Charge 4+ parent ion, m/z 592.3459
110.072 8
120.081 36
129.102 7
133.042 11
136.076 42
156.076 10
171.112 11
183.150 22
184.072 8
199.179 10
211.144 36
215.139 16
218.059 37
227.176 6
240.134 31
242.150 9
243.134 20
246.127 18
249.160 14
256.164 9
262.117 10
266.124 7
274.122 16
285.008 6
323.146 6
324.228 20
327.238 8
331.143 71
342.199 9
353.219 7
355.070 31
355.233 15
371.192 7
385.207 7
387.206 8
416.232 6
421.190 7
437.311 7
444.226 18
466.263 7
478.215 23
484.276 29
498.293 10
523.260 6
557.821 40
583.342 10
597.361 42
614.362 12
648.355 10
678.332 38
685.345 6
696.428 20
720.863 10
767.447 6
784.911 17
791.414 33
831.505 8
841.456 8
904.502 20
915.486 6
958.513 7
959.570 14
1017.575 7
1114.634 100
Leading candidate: LEVAALVLGC[+57.0215]LIPLILSIGHQH (0.99)
Modifications: carbamidomethylation on C10
Molecular formula: C109H184N28O28S
Calculated monoisotopic mass: 2365.3556 Da
Precursor error: -0.4 ppm
Bond coverage: 14 of 21
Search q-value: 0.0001
Neutral mass: 2365.354 Da
Assigned peaks:
110.072,H immonium
133.042,C(cam) immonium
156.076,y1
171.112,VA internal
183.150,IP-28 internal
199.179,LI-28 internal
211.144,IP internal
215.139,a2
218.059,GC[+57.0215] internal
227.176,LI internal
242.150,VAA internal
243.134,b2
246.127,C[+57.0215]L-28 internal
256.164,AAL internal
266.124,y2-18
274.122,C[+57.0215]L internal
323.146,GHQ internal
324.228,LIP internal
331.143,LGC[+57.0215] internal
342.199,b3
355.233,VAAL internal
371.192,EVAA internal
387.206,y7-18^2
421.190,y3
437.311,LIPL internal
444.226,LGC[+57.0215]L internal
466.263,b5-18
478.215,y4
484.276,b5
557.821,y10^2
597.361,b6
614.362,y11^2
678.332,y6
696.428,b7
791.414,y7
904.502,y8
1017.575,y9
1114.634,y10

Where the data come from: Biological source: Mus musculus. Digestion of the proteins employed trypsin.